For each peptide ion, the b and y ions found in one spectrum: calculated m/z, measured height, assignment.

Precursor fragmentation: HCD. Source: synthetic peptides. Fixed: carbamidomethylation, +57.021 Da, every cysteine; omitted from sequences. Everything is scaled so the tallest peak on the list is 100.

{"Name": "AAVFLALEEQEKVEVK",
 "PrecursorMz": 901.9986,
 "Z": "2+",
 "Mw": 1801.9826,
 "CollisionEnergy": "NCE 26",
 "msms": [[147.113,37,"y1"],[242.150,55,"b3"],[246.181,65,"y2"],[375.224,41,"y3"],[389.218,46,"b4"],[474.292,45,"y4"],[502.302,49,"b5"],[573.340,73,"b6"],[602.387,14,"y5"],[651.351,14,"y11²⁺"],[686.424,19,"b7"],[707.893,16,"y12²⁺"],[731.430,14,"y6"],[781.427,68,"y13²⁺"],[815.466,14,"b8"],[830.961,38,"y14²⁺"],[859.488,17,"y7"],[988.531,52,"y8"],[1117.573,77,"y9"],[1201.610,12,"b11"],[1230.658,83,"y10"],[1301.695,100,"y11"],[1414.779,32,"y12"],[1557.816,19,"b14"]]}

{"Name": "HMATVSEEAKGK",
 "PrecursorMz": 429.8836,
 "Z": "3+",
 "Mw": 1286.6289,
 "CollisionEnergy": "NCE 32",
 "msms": [[147.113,26,"y1"],[204.134,36,"y2"],[269.107,46,"b2"],[332.229,29,"y3"],[340.144,17,"b3"],[374.695,22,"y7²⁺"],[403.266,40,"y4"],[441.191,100,"b4"],[532.309,57,"y5"],[540.260,39,"b5"],[627.292,9,"b6"],[661.352,40,"y6"],[748.384,67,"y7"]]}

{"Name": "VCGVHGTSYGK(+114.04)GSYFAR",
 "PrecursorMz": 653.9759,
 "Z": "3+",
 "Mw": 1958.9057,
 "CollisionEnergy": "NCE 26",
 "msms": [[175.119,6,"y1"],[246.156,4,"y2"],[260.106,14,"b2"],[317.128,8,"b3"],[393.224,9,"y3"],[416.196,5,"b4"],[471.743,20,"y7²⁺"],[500.254,22,"y8²⁺"],[553.255,11,"b5"],[556.288,13,"y4"],[581.786,9,"y9²⁺"],[630.793,38,"b11²⁺"],[643.320,23,"y5"],[659.304,5,"b12²⁺"],[700.341,100,"y6"],[702.820,3,"b13²⁺"],[704.336,13,"y12²⁺"],[711.324,7,"b7"],[772.866,33,"y13²⁺"],[798.356,12,"b8"],[822.400,5,"y14²⁺"],[850.911,52,"y15²⁺"],[930.926,31,"y16²⁺"],[942.479,6,"y7"],[961.420,12,"b9"],[999.501,14,"y8"],[1018.441,15,"b10"],[1162.564,3,"y9"]]}

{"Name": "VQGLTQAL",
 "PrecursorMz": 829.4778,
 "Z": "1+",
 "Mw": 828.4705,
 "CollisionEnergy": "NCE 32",
 "msms": [[132.102,9,"y1"],[203.139,3,"y2"],[228.134,60,"b2"],[285.156,100,"b3"],[331.198,14,"y3"],[398.240,21,"b4"],[432.245,18,"y4"],[499.287,15,"b5"],[602.351,4,"y6"],[627.346,10,"b6"],[698.383,15,"b7"],[730.409,4,"y7"]]}